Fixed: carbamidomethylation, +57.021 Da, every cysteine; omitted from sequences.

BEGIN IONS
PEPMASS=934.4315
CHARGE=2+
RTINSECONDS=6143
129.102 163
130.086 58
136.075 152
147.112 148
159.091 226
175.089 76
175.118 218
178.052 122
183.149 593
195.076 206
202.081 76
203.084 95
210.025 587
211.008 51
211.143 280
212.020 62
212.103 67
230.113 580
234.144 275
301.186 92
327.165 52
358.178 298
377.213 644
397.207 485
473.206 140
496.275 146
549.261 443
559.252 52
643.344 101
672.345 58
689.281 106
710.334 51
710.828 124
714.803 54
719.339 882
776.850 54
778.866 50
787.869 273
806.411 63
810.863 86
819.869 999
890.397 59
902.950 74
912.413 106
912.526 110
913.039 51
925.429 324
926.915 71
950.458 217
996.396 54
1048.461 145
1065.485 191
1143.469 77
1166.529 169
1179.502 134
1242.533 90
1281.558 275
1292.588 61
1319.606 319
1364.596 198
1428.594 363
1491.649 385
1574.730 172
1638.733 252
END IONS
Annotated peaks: 175.118: y1 +R; 377.213: y3 +TT; 549.261: y5 +GD; 1065.485: y10; 719.339: y13(2+) +QLM; 776.850: y14(2+) +D; 203.084: b2 +AM; 559.252: b5 +LDQ; 1319.606: b12; 1491.649: b14 +GD; 890.397: y8-NH3; 1179.502: y11-NH3; 1292.588: y12-NH3; 710.334: y13-H2O(2+); 710.828: y13-NH3(2+); 175.089: a2; 925.429: precursor-H2O(2+)
Best candidate: AMLDQLMGTSRDGDTTR
How sure: very high, 98%
PTMs: none
Molecular formula: C73H126N24O29S2
Explained intensity: 31%
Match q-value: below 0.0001
Observed mass: 1866.848 Da
Order not shown by the fragments: A1-M2, L6-M7, G8-D12, G13-D14

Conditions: Organisms in this study: Homo sapiens and Mus musculus. Proteins were subjected to digestion with trypsin. The peptides were measured on Q Exactive.